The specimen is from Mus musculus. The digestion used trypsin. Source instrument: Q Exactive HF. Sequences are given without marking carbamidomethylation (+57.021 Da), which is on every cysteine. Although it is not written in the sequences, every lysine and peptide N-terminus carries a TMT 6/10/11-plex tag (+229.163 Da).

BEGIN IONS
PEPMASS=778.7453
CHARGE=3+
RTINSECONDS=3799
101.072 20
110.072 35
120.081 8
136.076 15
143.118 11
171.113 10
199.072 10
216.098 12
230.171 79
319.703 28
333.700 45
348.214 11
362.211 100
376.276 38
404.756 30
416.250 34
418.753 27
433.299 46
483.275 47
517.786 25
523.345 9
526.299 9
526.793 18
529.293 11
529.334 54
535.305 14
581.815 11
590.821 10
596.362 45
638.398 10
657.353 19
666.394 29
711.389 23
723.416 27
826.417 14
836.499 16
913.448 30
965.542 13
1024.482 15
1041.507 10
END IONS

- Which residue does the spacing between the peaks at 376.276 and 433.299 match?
  Peak-to-peak difference 57.023; matches glycine (G), residue mass 57.021.

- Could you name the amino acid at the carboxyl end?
  K, lysine.

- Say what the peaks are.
  - 376.276: y1 +K
- 433.299: y2 +G
- 596.362: y3 +Y
- 711.389: y4 +D
- 826.417: y5 +D
- 913.448: y6 +S
- 1041.507: y7 +Q
- 416.250: b1 +W
- 529.334: b2 +L
- 666.394: b3 +H
- 333.700: b3++
- 723.416: b4 +G
- 362.211: b4++
- 836.499: b5 +L
- 418.753: b5++
- 965.542: b6 +E
- 483.275: b6++
- 526.793: b7++ +S
- 590.821: b8++ +Q
- 1024.482: y7-NH3
- 517.786: b7-H2O++
- 581.815: b8-H2O++
- 638.398: a3
- 143.118: internal GL-CO
- 171.113: internal GL
- 216.098: internal SQ
- 101.072: imm Q
- 110.072: imm H
- 136.076: imm Y
- 230.171: tag ion

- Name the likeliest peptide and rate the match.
  WLHGLESQIQSDDYGK
Confidence: 0.99